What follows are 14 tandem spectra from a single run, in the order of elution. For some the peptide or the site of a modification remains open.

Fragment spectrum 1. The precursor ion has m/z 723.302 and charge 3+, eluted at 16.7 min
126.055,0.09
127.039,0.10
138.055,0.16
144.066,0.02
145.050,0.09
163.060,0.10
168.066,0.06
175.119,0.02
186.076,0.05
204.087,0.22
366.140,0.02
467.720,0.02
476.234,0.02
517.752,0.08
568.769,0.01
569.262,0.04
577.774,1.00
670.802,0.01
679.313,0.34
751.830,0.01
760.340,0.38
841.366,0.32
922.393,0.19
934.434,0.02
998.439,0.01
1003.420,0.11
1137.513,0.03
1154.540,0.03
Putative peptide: unassigned

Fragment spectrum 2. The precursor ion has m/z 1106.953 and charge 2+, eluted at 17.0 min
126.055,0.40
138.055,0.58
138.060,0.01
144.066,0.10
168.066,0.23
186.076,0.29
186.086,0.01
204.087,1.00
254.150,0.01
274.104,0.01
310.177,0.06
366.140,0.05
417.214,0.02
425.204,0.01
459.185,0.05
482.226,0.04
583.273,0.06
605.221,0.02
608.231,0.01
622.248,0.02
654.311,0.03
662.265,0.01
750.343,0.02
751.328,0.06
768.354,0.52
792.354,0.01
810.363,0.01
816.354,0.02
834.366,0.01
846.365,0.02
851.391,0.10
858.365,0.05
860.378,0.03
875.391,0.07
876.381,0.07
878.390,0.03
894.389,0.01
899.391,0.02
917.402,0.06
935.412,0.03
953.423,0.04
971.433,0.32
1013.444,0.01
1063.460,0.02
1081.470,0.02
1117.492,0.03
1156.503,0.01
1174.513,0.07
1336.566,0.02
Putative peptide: N(+1444.53)ATGDYK
Certainty: very likely, 90%
Matched peaks:
126.055,0.40 ?
138.055,0.58 HexNAc fragment oxonium
138.060,0.01 ?
144.066,0.10 HexNAc fragment oxonium
168.066,0.23 HexNAc-2H2O oxonium
186.076,0.29 HexNAc-H2O oxonium
186.086,0.01 b2
204.087,1.00 HexNAc oxonium
254.150,0.01 ?
274.104,0.01 int TGD
310.177,0.06 y2
366.140,0.05 HexHexNAc oxonium
417.214,0.02 ?
425.204,0.01 y3
459.185,0.05 b5
482.226,0.04 y4
583.273,0.06 y5
605.221,0.02 b6-NH3
608.231,0.01 ?
622.248,0.02 b6
654.311,0.03 y6
662.265,0.01 ?
750.343,0.02 ?
751.328,0.06 ?
768.354,0.52 Y0
792.354,0.01 ?
810.363,0.01 ?
816.354,0.02 ?
834.366,0.01 ?
846.365,0.02 ?
851.391,0.10 ?
858.365,0.05 ?
860.378,0.03 ?
875.391,0.07 ?
876.381,0.07 ?
878.390,0.03 ?
894.389,0.01 ?
899.391,0.02 ?
917.402,0.06 ?
935.412,0.03 ?
953.423,0.04 ?
971.433,0.32 Y1
1013.444,0.01 ?
1063.460,0.02 ?
1081.470,0.02 ?
1117.492,0.03 Y1+Fuc
1156.503,0.01 ?
1174.513,0.07 Y2
1336.566,0.02 Y3

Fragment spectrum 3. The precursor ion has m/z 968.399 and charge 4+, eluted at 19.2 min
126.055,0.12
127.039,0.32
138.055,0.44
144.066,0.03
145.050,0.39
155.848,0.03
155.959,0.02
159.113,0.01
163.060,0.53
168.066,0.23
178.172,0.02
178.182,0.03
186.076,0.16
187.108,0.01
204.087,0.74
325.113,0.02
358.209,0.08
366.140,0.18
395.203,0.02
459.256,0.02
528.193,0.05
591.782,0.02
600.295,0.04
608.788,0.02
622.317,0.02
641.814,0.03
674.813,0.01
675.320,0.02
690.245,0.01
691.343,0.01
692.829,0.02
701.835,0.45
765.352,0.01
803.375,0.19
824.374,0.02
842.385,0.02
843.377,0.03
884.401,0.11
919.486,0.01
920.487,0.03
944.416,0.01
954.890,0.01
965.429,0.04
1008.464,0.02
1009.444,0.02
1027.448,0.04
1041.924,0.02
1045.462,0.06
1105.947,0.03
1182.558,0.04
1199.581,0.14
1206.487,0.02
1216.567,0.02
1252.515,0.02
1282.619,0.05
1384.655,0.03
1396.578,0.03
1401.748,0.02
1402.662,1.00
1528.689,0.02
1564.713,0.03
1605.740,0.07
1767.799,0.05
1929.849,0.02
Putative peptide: SVAHNMTTPNK with an N-glycan of about 2670 Da, composition not settled, taking the precursor as the M+1 isotope peak
Certainty: very likely, 90%
Matched peaks:
126.055,0.12 ?
127.039,0.32 ?
138.055,0.44 HexNAc fragment oxonium
144.066,0.03 HexNAc fragment oxonium
145.050,0.39 ?
155.848,0.03 ?
155.959,0.02 ?
159.113,0.01 a2
163.060,0.53 ?
168.066,0.23 HexNAc-2H2O oxonium
178.172,0.02 ?
178.182,0.03 ?
186.076,0.16 HexNAc-H2O oxonium
187.108,0.01 b2
204.087,0.74 HexNAc oxonium
325.113,0.02 ?
358.209,0.08 y3
366.140,0.18 HexHexNAc oxonium
395.203,0.02 b4
459.256,0.02 y4
528.193,0.05 Hex2HexNAc oxonium
591.782,0.02 ?
600.295,0.04 Y0²⁺
608.788,0.02 ?
622.317,0.02 ?
641.814,0.03 ?
674.813,0.01 ?
675.320,0.02 ?
690.245,0.01 ?
691.343,0.01 y6
692.829,0.02 ?
701.835,0.45 Y1²⁺
765.352,0.01 ?
803.375,0.19 Y2²⁺
824.374,0.02 b8-H2O
842.385,0.02 b8
843.377,0.03 ?
884.401,0.11 Y3²⁺
919.486,0.01 ?
920.487,0.03 ?
944.416,0.01 ?
954.890,0.01 ?
965.429,0.04 Y4²⁺
1008.464,0.02 ?
1009.444,0.02 ?
1027.448,0.04 ?
1041.924,0.02 ?
1045.462,0.06 ?
1105.947,0.03 ?
1182.558,0.04 ?
1199.581,0.14 Y0
1206.487,0.02 ?
1216.567,0.02 ?
1252.515,0.02 ?
1282.619,0.05 ?
1384.655,0.03 ?
1396.578,0.03 ?
1401.748,0.02 ?
1402.662,1.00 Y1
1528.689,0.02 ?
1564.713,0.03 ?
1605.740,0.07 Y2
1767.799,0.05 Y3
1929.849,0.02 Y4

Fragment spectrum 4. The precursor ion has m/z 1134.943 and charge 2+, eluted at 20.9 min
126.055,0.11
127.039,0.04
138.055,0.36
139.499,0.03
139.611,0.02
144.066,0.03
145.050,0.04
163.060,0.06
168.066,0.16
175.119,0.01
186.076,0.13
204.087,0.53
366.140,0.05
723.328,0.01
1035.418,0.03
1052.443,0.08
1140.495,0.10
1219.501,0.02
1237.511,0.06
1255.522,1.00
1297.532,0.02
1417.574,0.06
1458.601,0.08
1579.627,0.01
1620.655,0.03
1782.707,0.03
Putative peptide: no confident match

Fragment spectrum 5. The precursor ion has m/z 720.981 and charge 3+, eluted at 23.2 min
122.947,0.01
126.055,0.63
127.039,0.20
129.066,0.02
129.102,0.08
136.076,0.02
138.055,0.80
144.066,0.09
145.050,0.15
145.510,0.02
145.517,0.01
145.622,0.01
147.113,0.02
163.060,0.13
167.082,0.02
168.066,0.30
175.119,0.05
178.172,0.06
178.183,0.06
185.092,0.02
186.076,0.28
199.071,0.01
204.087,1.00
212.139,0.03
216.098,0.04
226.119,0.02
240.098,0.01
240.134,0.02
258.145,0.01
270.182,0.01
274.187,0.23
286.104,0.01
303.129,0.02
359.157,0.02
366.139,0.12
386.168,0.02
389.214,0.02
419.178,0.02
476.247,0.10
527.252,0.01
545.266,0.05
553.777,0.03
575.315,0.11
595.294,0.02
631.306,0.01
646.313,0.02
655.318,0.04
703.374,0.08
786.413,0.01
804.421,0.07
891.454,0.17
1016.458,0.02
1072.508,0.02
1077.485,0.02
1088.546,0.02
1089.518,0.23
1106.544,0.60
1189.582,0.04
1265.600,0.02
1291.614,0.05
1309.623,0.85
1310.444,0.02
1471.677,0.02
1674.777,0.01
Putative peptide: TN(+1054.37)STQVSDVR
Certainty: very likely, 90%
Matched peaks:
122.947,0.01 ?
126.055,0.63 ?
127.039,0.20 ?
129.066,0.02 ?
129.102,0.08 ?
136.076,0.02 ?
138.055,0.80 HexNAc fragment oxonium
144.066,0.09 HexNAc fragment oxonium
145.050,0.15 ?
145.510,0.02 ?
145.517,0.01 ?
145.622,0.01 ?
147.113,0.02 ?
163.060,0.13 ?
167.082,0.02 ?
168.066,0.30 HexNAc-2H2O oxonium
175.119,0.05 y1
178.172,0.06 ?
178.183,0.06 ?
185.092,0.02 ?
186.076,0.28 HexNAc-H2O oxonium
199.071,0.01 b2-NH3
204.087,1.00 HexNAc oxonium
212.139,0.03 ?
216.098,0.04 b2
226.119,0.02 ?
240.098,0.01 ?
240.134,0.02 ?
258.145,0.01 ?
270.182,0.01 ?
274.187,0.23 y2
286.104,0.01 b3-NH3
303.129,0.02 b3
359.157,0.02 ?
366.139,0.12 HexHexNAc oxonium
386.168,0.02 b4-H2O
389.214,0.02 y3
419.178,0.02 ?
476.247,0.10 y4
527.252,0.01 ?
545.266,0.05 ?
553.777,0.03 Y0²⁺
575.315,0.11 y5
595.294,0.02 ?
631.306,0.01 b6
646.313,0.02 ?
655.318,0.04 Y1²⁺
703.374,0.08 y6
786.413,0.01 y7-H2O
804.421,0.07 y7
891.454,0.17 y8
1016.458,0.02 ?
1072.508,0.02 ?
1077.485,0.02 ?
1088.546,0.02 ?
1089.518,0.23 ?
1106.544,0.60 Y0
1189.582,0.04 ?
1265.600,0.02 ?
1291.614,0.05 ?
1309.623,0.85 Y1
1310.444,0.02 ?
1471.677,0.02 ?
1674.777,0.01 ?

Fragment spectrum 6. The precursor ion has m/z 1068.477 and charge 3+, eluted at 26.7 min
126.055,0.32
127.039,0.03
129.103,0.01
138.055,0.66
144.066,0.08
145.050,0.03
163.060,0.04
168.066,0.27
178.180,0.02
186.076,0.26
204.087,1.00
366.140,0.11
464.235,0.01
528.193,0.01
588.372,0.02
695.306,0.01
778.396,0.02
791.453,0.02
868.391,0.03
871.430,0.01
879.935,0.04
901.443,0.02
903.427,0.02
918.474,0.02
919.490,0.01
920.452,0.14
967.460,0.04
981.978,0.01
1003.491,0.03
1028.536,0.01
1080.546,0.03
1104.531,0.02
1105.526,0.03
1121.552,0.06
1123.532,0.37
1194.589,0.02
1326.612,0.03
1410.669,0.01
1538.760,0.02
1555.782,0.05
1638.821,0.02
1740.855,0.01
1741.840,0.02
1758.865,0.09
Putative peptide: TSSQNNVHVLNTNK with an N-glycan of about 1648 Da, composition not settled
Certainty: very likely, 90%
Matched peaks:
126.055,0.32 ?
127.039,0.03 ?
129.103,0.01 y1-H2O
138.055,0.66 HexNAc fragment oxonium
144.066,0.08 HexNAc fragment oxonium
145.050,0.03 ?
163.060,0.04 ?
168.066,0.27 HexNAc-2H2O oxonium
178.180,0.02 ?
186.076,0.26 HexNAc-H2O oxonium
204.087,1.00 HexNAc oxonium
366.140,0.11 HexHexNAc oxonium
464.235,0.01 ?
528.193,0.01 Hex2HexNAc oxonium
588.372,0.02 ?
695.306,0.01 ?
778.396,0.02 Y0²⁺
791.453,0.02 ?
868.391,0.03 b8
871.430,0.01 ?
879.935,0.04 Y1²⁺
901.443,0.02 ?
903.427,0.02 ?
918.474,0.02 ?
919.490,0.01 ?
920.452,0.14 ?
967.460,0.04 b9
981.978,0.01 ?
1003.491,0.03 ?
1028.536,0.01 ?
1080.546,0.03 b10
1104.531,0.02 ?
1105.526,0.03 ?
1121.552,0.06 ?
1123.532,0.37 ?
1194.589,0.02 b11
1326.612,0.03 ?
1410.669,0.01 ?
1538.760,0.02 ?
1555.782,0.05 Y0
1638.821,0.02 ?
1740.855,0.01 ?
1741.840,0.02 ?
1758.865,0.09 Y1

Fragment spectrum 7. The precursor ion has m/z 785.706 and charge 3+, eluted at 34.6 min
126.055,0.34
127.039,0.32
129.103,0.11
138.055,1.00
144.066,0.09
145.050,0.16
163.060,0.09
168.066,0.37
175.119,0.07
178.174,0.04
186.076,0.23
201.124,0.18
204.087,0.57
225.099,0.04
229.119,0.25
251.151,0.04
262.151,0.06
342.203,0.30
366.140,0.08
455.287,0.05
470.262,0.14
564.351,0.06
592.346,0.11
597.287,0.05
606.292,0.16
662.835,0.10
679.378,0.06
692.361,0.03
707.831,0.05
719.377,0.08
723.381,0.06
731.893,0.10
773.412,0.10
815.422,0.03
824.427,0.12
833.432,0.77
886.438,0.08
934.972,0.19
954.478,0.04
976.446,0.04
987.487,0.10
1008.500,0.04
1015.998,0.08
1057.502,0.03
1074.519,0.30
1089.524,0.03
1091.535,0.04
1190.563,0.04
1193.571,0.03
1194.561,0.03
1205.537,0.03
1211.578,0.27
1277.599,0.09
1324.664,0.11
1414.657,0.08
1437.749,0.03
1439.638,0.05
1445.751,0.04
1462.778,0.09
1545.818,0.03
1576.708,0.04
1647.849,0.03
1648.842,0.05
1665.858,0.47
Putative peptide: DIILHSTGHN(+892.32)ISR
Certainty: very likely, 90%
Matched peaks:
126.055,0.34 ?
127.039,0.32 ?
129.103,0.11 ?
138.055,1.00 HexNAc fragment oxonium
144.066,0.09 HexNAc fragment oxonium
145.050,0.16 ?
163.060,0.09 ?
168.066,0.37 HexNAc-2H2O oxonium
175.119,0.07 y1
178.174,0.04 ?
186.076,0.23 HexNAc-H2O oxonium
201.124,0.18 a2
204.087,0.57 HexNAc oxonium
225.099,0.04 int HS
229.119,0.25 b2
251.151,0.04 int LH
262.151,0.06 y2
342.203,0.30 b3
366.140,0.08 HexHexNAc oxonium
455.287,0.05 b4
470.262,0.14 ?
564.351,0.06 a5
592.346,0.11 b5
597.287,0.05 ?
606.292,0.16 ?
662.835,0.10 ?
679.378,0.06 b6
692.361,0.03 ?
707.831,0.05 ?
719.377,0.08 ?
723.381,0.06 ?
731.893,0.10 Y0²⁺
773.412,0.10 ?
815.422,0.03 ?
824.427,0.12 ?
833.432,0.77 Y1²⁺
886.438,0.08 ?
934.972,0.19 Y2²⁺
954.478,0.04 ?
976.446,0.04 ?
987.487,0.10 ?
1008.500,0.04 y9
1015.998,0.08 Y3²⁺
1057.502,0.03 ?
1074.519,0.30 ?
1089.524,0.03 ?
1091.535,0.04 ?
1190.563,0.04 ?
1193.571,0.03 ?
1194.561,0.03 ?
1205.537,0.03 ?
1211.578,0.27 ?
1277.599,0.09 ?
1324.664,0.11 ?
1414.657,0.08 ?
1437.749,0.03 ?
1439.638,0.05 ?
1445.751,0.04 ?
1462.778,0.09 Y0
1545.818,0.03 ?
1576.708,0.04 ?
1647.849,0.03 ?
1648.842,0.05 ?
1665.858,0.47 Y1

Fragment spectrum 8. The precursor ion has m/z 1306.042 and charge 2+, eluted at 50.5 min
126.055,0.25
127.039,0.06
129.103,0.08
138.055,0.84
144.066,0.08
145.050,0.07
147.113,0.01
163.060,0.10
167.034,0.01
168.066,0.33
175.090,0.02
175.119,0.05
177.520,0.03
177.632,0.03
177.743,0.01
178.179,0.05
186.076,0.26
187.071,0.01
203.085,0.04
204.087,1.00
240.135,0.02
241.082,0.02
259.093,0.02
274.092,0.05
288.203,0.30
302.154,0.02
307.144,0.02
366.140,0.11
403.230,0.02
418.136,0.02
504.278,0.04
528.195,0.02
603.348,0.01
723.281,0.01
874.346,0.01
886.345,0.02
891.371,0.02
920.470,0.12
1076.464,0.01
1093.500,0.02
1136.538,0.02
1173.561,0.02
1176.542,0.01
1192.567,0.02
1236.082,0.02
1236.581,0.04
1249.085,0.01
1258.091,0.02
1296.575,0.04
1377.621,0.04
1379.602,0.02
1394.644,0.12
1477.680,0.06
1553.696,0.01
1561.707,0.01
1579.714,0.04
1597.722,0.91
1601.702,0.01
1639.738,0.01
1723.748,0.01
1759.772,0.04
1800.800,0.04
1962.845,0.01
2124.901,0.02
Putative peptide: MAVC(+57.02)TDNVTDLR, glycosylated (about 1216 Da of glycan, composition uncertain)
Certainty: very likely, 90%
Matched peaks:
126.055,0.25 ?
127.039,0.06 ?
129.103,0.08 ?
138.055,0.84 HexNAc fragment oxonium
144.066,0.08 HexNAc fragment oxonium
145.050,0.07 ?
147.113,0.01 ?
163.060,0.10 ?
167.034,0.01 ?
168.066,0.33 HexNAc-2H2O oxonium
175.090,0.02 a2
175.119,0.05 y1
177.520,0.03 ?
177.632,0.03 ?
177.743,0.01 ?
178.179,0.05 ?
186.076,0.26 HexNAc-H2O oxonium
187.071,0.01 ?
203.085,0.04 b2
204.087,1.00 HexNAc oxonium
240.135,0.02 ?
241.082,0.02 ?
259.093,0.02 ?
274.092,0.05 ?
288.203,0.30 y2
302.154,0.02 b3
307.144,0.02 ?
366.140,0.11 HexHexNAc oxonium
403.230,0.02 y3
418.136,0.02 ?
504.278,0.04 y4
528.195,0.02 Hex2HexNAc oxonium
603.348,0.01 y5
723.281,0.01 ?
874.346,0.01 b8-NH3
886.345,0.02 ?
891.371,0.02 b8
920.470,0.12 ?
1076.464,0.01 y9-NH3
1093.500,0.02 y9
1136.538,0.02 ?
1173.561,0.02 ?
1176.542,0.01 ?
1192.567,0.02 y10
1236.082,0.02 ?
1236.581,0.04 ?
1249.085,0.01 ?
1258.091,0.02 ?
1296.575,0.04 ?
1377.621,0.04 ?
1379.602,0.02 ?
1394.644,0.12 Y0
1477.680,0.06 ?
1553.696,0.01 ?
1561.707,0.01 ?
1579.714,0.04 ?
1597.722,0.91 Y1
1601.702,0.01 ?
1639.738,0.01 ?
1723.748,0.01 ?
1759.772,0.04 ?
1800.800,0.04 Y2
1962.845,0.01 Y3
2124.901,0.02 Y4

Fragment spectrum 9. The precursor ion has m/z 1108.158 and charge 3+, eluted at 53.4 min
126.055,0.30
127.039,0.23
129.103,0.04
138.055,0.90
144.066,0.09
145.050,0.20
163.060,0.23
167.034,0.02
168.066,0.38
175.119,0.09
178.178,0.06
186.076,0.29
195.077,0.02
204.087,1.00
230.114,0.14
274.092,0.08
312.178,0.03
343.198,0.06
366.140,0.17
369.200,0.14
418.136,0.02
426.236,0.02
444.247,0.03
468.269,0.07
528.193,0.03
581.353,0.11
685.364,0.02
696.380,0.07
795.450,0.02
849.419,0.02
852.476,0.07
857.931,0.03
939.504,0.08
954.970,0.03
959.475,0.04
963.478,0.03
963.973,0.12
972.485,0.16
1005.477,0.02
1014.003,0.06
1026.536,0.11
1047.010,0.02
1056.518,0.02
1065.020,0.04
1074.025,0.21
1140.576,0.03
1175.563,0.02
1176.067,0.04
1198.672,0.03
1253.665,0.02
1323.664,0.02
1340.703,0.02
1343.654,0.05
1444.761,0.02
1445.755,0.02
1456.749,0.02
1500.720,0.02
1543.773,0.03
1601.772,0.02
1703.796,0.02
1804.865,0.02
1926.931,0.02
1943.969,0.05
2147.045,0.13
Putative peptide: TQLTC(+57.02)SLNSSGVDIVGHR carrying about 1378 Da of N-glycan of unsettled composition
Certainty: very likely, 90%
Matched peaks:
126.055,0.30 ?
127.039,0.23 ?
129.103,0.04 ?
138.055,0.90 HexNAc fragment oxonium
144.066,0.09 HexNAc fragment oxonium
145.050,0.20 ?
163.060,0.23 ?
167.034,0.02 ?
168.066,0.38 HexNAc-2H2O oxonium
175.119,0.09 y1
178.178,0.06 ?
186.076,0.29 HexNAc-H2O oxonium
195.077,0.02 ?
204.087,1.00 HexNAc oxonium
230.114,0.14 b2
274.092,0.08 ?
312.178,0.03 y2
343.198,0.06 b3
366.140,0.17 HexHexNAc oxonium
369.200,0.14 y3
418.136,0.02 ?
426.236,0.02 b4-H2O
444.247,0.03 b4
468.269,0.07 y4
528.193,0.03 Hex2HexNAc oxonium
581.353,0.11 y5
685.364,0.02 ?
696.380,0.07 y6
795.450,0.02 y7
849.419,0.02 y16-NH3²⁺
852.476,0.07 y8
857.931,0.03 y16²⁺
939.504,0.08 y9
954.970,0.03 ?
959.475,0.04 ?
963.478,0.03 ?
963.973,0.12 ?
972.485,0.16 Y0²⁺
1005.477,0.02 b9
1014.003,0.06 ?
1026.536,0.11 y10
1047.010,0.02 ?
1056.518,0.02 ?
1065.020,0.04 ?
1074.025,0.21 Y1²⁺
1140.576,0.03 y11
1175.563,0.02 Y2²⁺
1176.067,0.04 Y2²⁺ iso1
1198.672,0.03 ?
1253.665,0.02 y12
1323.664,0.02 y13-NH3
1340.703,0.02 y13
1343.654,0.05 ?
1444.761,0.02 ?
1445.755,0.02 ?
1456.749,0.02 ?
1500.720,0.02 y14
1543.773,0.03 ?
1601.772,0.02 y15
1703.796,0.02 ?
1804.865,0.02 ?
1926.931,0.02 ?
1943.969,0.05 Y0
2147.045,0.13 Y1

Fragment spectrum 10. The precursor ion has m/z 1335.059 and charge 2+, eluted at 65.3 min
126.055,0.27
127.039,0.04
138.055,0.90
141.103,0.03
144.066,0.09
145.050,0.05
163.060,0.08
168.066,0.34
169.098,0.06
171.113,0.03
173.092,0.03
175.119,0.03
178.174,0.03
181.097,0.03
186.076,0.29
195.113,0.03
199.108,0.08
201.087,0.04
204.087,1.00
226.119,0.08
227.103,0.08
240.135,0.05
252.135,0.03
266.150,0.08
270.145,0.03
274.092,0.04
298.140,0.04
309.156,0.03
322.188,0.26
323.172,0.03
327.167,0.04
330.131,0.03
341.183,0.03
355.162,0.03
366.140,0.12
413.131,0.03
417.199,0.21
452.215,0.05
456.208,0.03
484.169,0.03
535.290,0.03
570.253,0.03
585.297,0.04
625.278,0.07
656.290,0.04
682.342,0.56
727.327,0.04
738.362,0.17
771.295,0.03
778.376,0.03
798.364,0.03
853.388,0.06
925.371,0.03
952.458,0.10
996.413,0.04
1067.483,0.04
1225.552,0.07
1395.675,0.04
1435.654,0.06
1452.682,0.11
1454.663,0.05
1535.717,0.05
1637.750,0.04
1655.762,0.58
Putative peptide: IN(+1216.42)GTDVDIGMDFR
Certainty: very likely, 90%
Matched peaks:
126.055,0.27 ?
127.039,0.04 ?
138.055,0.90 HexNAc fragment oxonium
141.103,0.03 ?
144.066,0.09 HexNAc fragment oxonium
145.050,0.05 ?
163.060,0.08 ?
168.066,0.34 HexNAc-2H2O oxonium
169.098,0.06 ?
171.113,0.03 int IG
173.092,0.03 ?
175.119,0.03 y1
178.174,0.03 ?
181.097,0.03 ?
186.076,0.29 HexNAc-H2O oxonium
195.113,0.03 ?
199.108,0.08 ?
201.087,0.04 ?
204.087,1.00 HexNAc oxonium
226.119,0.08 ?
227.103,0.08 ?
240.135,0.05 ?
252.135,0.03 ?
266.150,0.08 ?
270.145,0.03 ?
274.092,0.04 ?
298.140,0.04 ?
309.156,0.03 ?
322.188,0.26 y2
323.172,0.03 ?
327.167,0.04 ?
330.131,0.03 int DVD
341.183,0.03 ?
355.162,0.03 ?
366.140,0.12 HexHexNAc oxonium
413.131,0.03 ?
417.199,0.21 ?
452.215,0.05 ?
456.208,0.03 ?
484.169,0.03 ?
535.290,0.03 ?
570.253,0.03 ?
585.297,0.04 ?
625.278,0.07 y5
656.290,0.04 ?
682.342,0.56 ?
727.327,0.04 ?
738.362,0.17 y6
771.295,0.03 ?
778.376,0.03 ?
798.364,0.03 ?
853.388,0.06 y7
925.371,0.03 ?
952.458,0.10 y8
996.413,0.04 ?
1067.483,0.04 y9
1225.552,0.07 y11
1395.675,0.04 ?
1435.654,0.06 ?
1452.682,0.11 Y0
1454.663,0.05 ?
1535.717,0.05 ?
1637.750,0.04 ?
1655.762,0.58 Y1

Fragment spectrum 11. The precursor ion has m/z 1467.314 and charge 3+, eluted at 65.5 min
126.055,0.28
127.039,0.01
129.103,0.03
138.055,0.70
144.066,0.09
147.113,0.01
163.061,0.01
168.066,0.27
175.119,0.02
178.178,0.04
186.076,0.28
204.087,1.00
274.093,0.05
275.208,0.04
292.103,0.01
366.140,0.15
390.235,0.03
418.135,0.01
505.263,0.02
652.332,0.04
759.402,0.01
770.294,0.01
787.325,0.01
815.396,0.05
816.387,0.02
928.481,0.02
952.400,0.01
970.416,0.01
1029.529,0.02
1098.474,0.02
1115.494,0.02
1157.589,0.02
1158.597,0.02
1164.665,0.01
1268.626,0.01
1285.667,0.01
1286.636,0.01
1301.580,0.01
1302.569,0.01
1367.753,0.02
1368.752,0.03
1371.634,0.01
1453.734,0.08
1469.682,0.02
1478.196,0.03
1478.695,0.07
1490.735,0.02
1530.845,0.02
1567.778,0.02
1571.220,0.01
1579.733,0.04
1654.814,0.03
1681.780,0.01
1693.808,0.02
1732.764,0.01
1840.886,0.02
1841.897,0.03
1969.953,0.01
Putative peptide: VDQNDNTSLQWSNPAQQTLYFDDKK, glycosylated (about 1445 Da of glycan, composition uncertain)
Certainty: very likely, 90%
Matched peaks:
126.055,0.28 ?
127.039,0.01 ?
129.103,0.03 y1-H2O
138.055,0.70 HexNAc fragment oxonium
144.066,0.09 HexNAc fragment oxonium
147.113,0.01 y1
163.061,0.01 ?
168.066,0.27 HexNAc-2H2O oxonium
175.119,0.02 ?
178.178,0.04 ?
186.076,0.28 HexNAc-H2O oxonium
204.087,1.00 HexNAc oxonium
274.093,0.05 ?
275.208,0.04 y2
292.103,0.01 ?
366.140,0.15 HexHexNAc oxonium
390.235,0.03 y3
418.135,0.01 ?
505.263,0.02 y4
652.332,0.04 y5
759.402,0.01 ?
770.294,0.01 b7-NH3
787.325,0.01 b7
815.396,0.05 y6
816.387,0.02 ?
928.481,0.02 y7
952.400,0.01 ?
970.416,0.01 b9-NH3
1029.529,0.02 y8
1098.474,0.02 b10-NH3
1115.494,0.02 b10
1157.589,0.02 y9
1158.597,0.02 y9 iso1
1164.665,0.01 ?
1268.626,0.01 y10-NH3
1285.667,0.01 ?
1286.636,0.01 ?
1301.580,0.01 b11
1302.569,0.01 ?
1367.753,0.02 ?
1368.752,0.03 ?
1371.634,0.01 ?
1453.734,0.08 y12
1469.682,0.02 ?
1478.196,0.03 Y0²⁺
1478.695,0.07 Y0²⁺ iso1
1490.735,0.02 ?
1530.845,0.02 ?
1567.778,0.02 y13
1571.220,0.01 ?
1579.733,0.04 Y1²⁺
1654.814,0.03 y14
1681.780,0.01 ?
1693.808,0.02 ?
1732.764,0.01 ?
1840.886,0.02 y15
1841.897,0.03 y15 iso1
1969.953,0.01 ?

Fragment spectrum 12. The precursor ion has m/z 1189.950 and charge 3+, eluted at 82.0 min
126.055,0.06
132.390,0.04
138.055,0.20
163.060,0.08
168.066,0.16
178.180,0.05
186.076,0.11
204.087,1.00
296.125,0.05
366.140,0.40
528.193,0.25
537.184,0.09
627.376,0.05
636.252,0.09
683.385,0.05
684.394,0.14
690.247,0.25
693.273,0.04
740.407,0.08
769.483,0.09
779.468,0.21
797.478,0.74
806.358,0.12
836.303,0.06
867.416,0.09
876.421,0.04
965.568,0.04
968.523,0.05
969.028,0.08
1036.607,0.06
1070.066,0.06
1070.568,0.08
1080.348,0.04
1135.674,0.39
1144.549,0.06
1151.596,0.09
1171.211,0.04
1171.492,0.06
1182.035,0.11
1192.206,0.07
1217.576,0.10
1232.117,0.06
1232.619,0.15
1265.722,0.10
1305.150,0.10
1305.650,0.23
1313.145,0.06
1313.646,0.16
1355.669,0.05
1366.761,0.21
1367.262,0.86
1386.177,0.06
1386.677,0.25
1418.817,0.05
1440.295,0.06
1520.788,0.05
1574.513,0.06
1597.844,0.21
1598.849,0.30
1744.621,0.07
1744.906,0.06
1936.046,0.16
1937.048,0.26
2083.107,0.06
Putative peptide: unassigned

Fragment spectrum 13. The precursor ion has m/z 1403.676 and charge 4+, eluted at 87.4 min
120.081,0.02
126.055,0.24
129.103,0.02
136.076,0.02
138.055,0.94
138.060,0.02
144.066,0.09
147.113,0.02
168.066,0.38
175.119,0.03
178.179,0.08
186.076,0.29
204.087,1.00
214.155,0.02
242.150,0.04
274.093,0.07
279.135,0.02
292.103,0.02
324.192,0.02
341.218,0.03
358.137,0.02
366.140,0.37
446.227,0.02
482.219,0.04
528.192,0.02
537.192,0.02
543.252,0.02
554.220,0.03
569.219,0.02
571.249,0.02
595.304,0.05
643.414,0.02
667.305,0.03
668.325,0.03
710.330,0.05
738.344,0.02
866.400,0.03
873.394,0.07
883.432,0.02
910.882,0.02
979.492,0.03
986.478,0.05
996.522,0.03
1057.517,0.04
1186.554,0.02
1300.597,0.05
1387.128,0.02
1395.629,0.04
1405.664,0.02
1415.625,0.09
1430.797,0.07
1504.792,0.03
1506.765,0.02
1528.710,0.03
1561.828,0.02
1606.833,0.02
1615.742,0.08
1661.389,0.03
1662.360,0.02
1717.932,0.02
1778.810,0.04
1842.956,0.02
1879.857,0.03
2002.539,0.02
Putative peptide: none found

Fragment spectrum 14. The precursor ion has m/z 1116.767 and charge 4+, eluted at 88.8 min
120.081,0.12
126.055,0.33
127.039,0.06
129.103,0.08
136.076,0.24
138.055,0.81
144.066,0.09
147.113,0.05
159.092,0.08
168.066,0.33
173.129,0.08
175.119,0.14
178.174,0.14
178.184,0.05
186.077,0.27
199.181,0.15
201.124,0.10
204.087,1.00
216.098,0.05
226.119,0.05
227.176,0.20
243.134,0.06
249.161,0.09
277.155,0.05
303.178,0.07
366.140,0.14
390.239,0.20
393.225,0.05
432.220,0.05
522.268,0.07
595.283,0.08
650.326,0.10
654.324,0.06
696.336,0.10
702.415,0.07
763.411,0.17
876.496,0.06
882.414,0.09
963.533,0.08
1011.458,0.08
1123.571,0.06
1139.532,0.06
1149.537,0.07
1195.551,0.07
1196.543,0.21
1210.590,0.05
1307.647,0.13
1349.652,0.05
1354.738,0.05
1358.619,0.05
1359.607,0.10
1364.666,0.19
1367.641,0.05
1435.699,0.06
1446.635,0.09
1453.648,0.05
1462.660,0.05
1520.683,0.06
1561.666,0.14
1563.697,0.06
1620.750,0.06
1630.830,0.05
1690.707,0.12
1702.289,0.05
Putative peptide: unidentified

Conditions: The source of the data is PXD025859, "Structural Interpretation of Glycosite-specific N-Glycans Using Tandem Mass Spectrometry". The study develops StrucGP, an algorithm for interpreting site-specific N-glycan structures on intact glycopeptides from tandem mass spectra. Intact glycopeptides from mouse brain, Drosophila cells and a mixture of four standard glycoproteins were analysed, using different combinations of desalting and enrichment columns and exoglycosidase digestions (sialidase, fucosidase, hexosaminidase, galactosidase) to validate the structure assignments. Recorded for this sample: organism: Mus musculus; material: brain; treatment: untreated; extract: MAX glycopeptide enrichment. Protease: trypsin. The fragmentation method was HCD, and the measurements were made on Orbitrap Fusion Lumos.